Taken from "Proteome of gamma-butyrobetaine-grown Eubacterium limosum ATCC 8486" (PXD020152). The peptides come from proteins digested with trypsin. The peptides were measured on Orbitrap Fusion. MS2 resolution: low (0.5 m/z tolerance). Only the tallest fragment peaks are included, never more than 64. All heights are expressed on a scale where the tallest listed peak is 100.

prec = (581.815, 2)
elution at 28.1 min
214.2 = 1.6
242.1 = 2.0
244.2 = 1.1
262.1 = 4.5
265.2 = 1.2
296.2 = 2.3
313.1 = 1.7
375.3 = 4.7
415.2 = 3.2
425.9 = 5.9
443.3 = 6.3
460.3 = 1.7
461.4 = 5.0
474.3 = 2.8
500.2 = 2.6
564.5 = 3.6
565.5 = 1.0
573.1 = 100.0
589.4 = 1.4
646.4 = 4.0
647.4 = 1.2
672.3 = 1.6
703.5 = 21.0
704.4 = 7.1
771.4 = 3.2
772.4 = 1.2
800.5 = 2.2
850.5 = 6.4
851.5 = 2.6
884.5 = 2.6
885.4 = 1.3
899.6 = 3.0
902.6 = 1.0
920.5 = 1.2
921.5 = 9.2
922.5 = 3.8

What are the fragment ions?
- y2+ +SR, 262.1
- y3+ +I, 375.3
- y4+ +V, 474.3
- y6+ +GD, 646.4
- y7+ +G, 703.5
- y8+ +F, 850.5
- y8++, 425.9
- y9+ +A, 921.5
- y9++, 461.4
- b2+ +QI, 242.1
- b4+ +AF, 460.3
- b3-NH3+, 296.2
- b4-NH3+, 443.3
- b5-NH3+, 500.2
- b7-NH3+, 672.3
- b8-NH3+, 771.4
- b9-NH3+, 884.5
- a2+, 214.2
- precursor-H2O++, 573.1
- y6+ M+1, 647.4
- y7+ M+1, 704.4
- b8-NH3+ M+1, 772.4
- y8+ M+1, 851.5
- b9-NH3+ M+1, 885.4
- y9+ M+1, 922.5

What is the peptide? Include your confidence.
QIAFGGDVISR
Match probability: 99%